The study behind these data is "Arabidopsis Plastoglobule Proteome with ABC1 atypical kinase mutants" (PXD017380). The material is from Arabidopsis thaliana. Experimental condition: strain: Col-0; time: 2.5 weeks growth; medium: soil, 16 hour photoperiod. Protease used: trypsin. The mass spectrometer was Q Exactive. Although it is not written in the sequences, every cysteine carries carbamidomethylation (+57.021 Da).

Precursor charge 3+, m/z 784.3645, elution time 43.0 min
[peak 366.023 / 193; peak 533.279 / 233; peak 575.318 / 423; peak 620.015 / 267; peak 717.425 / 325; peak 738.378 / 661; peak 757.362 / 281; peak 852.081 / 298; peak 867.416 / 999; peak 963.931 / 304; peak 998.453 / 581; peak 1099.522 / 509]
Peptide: GFSQIFDLESQTMEYTEAVR [fairly high, 90%]
Mass error: -3.0 ppm; Share of listed intensity explained: 67%; Backbone bonds with an ion: 6 of 19; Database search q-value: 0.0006
Fragment matches:
ion	m/z
y7	867.416
y6	738.378
y8	998.453
y9	1099.522
y5	575.318
b5	533.279